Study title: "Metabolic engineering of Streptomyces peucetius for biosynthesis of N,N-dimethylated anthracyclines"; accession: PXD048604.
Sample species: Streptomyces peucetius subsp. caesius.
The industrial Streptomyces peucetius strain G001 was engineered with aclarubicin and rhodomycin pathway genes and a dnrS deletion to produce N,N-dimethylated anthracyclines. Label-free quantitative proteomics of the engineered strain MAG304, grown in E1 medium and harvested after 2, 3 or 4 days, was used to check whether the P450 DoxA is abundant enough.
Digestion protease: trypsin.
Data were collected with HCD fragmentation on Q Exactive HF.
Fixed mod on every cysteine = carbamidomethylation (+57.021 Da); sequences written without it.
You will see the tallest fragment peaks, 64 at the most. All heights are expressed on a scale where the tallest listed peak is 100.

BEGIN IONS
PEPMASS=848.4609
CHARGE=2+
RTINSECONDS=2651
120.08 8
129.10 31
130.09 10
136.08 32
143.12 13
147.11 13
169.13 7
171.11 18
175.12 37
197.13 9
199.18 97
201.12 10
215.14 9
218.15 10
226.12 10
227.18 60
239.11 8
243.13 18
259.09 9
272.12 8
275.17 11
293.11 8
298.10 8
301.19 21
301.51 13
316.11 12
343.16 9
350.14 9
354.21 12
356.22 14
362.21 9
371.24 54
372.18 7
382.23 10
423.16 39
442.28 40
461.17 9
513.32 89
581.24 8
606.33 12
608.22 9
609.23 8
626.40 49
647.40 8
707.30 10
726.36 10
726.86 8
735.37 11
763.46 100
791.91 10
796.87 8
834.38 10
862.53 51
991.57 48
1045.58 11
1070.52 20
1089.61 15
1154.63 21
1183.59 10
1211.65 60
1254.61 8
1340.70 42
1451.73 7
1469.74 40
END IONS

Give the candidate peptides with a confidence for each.
  LLEEGYEVHIAAPVR, 99%

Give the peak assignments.
y7 = 763.46 | a2 = 199.18 | y5 = 513.32 | y11 = 1211.65 | b2 = 227.18 | y3 = 371.24 | y8 = 862.53 | y6 = 626.40 | y9 = 991.57 | y12 = 1340.70 | y4 = 442.28 | y13 = 1469.74 | y1 = 175.12 | Y immonium = 136.08 | y10 = 1154.63 | b9 = 1070.52 | internal LE = 243.13 | b3 = 356.22 | y11^2 = 606.33 | y3-NH3 = 354.21 | internal EEG = 316.11 | y13^2 = 735.37 | y13-H2O^2 = 726.36 | y7^2 = 382.23 | y14^2 = 791.91 | b7 = 834.38 | b10 = 1183.59 | internal LE-CO = 215.14 | internal EGY = 350.14 | internal PV = 197.13 | internal EE = 259.09 | internal YE = 293.11 | y13-NH3^2 = 726.86 | internal EEG-H2O = 298.10 | y13-H2O = 1451.73 | internal LEE = 372.18 | internal PV-CO = 169.13